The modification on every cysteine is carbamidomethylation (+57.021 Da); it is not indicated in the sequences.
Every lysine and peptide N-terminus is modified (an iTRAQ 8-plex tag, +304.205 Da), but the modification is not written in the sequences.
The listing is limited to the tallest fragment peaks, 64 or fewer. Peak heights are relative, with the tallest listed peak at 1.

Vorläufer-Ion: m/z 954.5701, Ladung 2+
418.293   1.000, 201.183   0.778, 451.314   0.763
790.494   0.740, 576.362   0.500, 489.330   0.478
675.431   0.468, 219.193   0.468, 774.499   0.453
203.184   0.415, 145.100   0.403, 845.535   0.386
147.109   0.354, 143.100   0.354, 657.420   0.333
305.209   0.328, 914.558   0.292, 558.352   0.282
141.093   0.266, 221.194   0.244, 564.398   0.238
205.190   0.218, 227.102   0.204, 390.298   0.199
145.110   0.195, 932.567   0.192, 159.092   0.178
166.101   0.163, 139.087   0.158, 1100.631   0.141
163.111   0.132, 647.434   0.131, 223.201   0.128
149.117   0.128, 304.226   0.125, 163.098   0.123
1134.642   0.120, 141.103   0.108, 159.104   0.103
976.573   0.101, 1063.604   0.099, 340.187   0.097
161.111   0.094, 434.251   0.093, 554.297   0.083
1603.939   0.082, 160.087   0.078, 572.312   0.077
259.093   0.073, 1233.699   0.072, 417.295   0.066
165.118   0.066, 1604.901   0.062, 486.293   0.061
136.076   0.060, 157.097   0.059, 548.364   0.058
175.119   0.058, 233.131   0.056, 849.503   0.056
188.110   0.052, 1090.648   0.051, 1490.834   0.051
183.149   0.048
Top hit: LASVVASWPEIK
How sure: near certain, 99%
Competing matches: none
Error: -4.5 ppm
Bonds covered: 10 of 11
Protein's organism: Microcystis aeruginosa
Measured neutral mass: 1907.126 Da
Stretches of unproven order: P9-E10
Interpreted peaks: 451.314 [y1] | 564.398 [y2] | 790.494 [y4] | 976.573 [y5] | 1063.604 [y6] | 1134.642 [y7] | 1233.699 [y8] | 1490.834 [y11] | 418.293 [b1] | 489.330 [b2] | 576.362 [b3] | 675.431 [b4] | 774.499 [b5] | 845.535 [b6] | 932.567 [b7] | 558.352 [b3-18] | 657.420 [b4-18] | 914.558 [b7-18] | 1100.631 [b8-18] | 390.298 [a1] | 548.364 [a3] | 647.434 [a4] | 227.102 [internal PE] | 340.187 [internal PEI] | 159.092 [immonium W] | 305.209 [intact tag]

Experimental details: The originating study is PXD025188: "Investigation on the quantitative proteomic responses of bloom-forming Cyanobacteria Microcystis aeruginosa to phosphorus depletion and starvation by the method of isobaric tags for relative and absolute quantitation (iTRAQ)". The sample material stems from Microcystis aeruginosa. Recorded for this sample: strain: FACHB-905; material: cells; medium: BG-11 with varied phosphorus; time: 7 days; mixed conditions: phosphorus 5.4 mg/L (2 replicates), 0.054 mg/L (3 replicates), 0 mg/L (3 replicates); fraction: SCX fraction 5. Enzyme: trypsin. Mass spectrometer: Q Exactive HF. Fragmentation method: HCD.